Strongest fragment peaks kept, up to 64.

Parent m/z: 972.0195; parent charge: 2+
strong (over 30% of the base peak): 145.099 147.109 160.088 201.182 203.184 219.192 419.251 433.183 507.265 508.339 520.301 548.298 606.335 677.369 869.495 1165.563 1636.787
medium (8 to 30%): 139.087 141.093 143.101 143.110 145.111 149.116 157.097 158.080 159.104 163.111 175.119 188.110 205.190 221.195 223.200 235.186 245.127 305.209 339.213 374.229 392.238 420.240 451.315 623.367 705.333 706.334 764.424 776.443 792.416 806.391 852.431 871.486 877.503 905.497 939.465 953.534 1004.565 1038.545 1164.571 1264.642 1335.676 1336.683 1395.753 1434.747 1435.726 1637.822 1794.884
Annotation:
451.315: y1+ +K[iTRAQ8plex]
508.339: y2+ +G
623.367: y3+ +D
852.431: y6+ +GGD
939.465: y7+ +S
1038.545: y8+ +V
1395.753: y11+ +PFI
419.251: b1+ +[iTRAQ8plex]-N
548.298: b2+ +E
792.416: b4+ +PF
905.497: b5+ +I
1004.565: b6+ +V
606.335: y3-NH3+
520.301: a2+
764.424: a4+
877.503: a5+
305.209: intact tag
What it could be:
- [iTRAQ8plex]-NEPFIVSGGDDGK[iTRAQ8plex] - secure
Mods: an iTRAQ 8-plex tag on the N-terminus and an iTRAQ 8-plex tag on K13
Theoretical neutral mass: 1942.0257 Da
Intensity explained: 29%

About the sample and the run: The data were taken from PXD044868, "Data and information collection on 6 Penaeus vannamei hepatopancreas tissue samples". Taxon: Penaeus vannamei. Sample details: material: hepatopancreas; treatment: white spot syndrome virus infection; time: 12 h post infection. Proteins were digested with trypsin. Note that the instrument was Q Exactive HF.